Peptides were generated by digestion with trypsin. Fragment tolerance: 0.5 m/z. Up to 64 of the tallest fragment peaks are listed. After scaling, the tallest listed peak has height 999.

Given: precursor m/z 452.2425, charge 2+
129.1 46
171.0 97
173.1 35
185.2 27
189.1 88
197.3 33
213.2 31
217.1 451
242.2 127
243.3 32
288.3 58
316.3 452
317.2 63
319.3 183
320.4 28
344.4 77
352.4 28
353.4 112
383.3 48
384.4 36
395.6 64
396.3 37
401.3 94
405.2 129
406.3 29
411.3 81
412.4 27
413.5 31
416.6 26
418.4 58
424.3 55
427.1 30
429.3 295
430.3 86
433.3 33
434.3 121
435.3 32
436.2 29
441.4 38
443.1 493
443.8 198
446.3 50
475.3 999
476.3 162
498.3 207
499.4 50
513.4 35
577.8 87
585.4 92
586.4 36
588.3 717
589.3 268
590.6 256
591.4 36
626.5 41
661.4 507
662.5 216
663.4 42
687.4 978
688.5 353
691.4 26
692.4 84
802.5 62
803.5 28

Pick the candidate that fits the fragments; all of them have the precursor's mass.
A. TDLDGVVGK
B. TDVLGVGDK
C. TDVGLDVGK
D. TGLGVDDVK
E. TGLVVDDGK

B; TDVLGVGDK. Matching the b and y ions to the spectrum gives 5 for A, 12 for B, 8 for C, 5 for D and 7 for E.

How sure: very high, 99%
Peak annotations: y5 475.3, y7 687.4, y6 588.3, precursor-H2O²⁺ 443.1, b3 316.3, b2 217.1, y7 13C 688.5, b4 429.3, y6 13C 589.3, y3 319.3, y5 13C 476.3, a4 or y4-NH3 401.3, b6 585.4, a2 189.1, b4 13C 430.3, b4-H2O 411.3, y8 802.5, y4 418.4, y1-H2O 129.1, b6 13C 586.4, y8 13C 803.5, b4-H2O 13C 412.4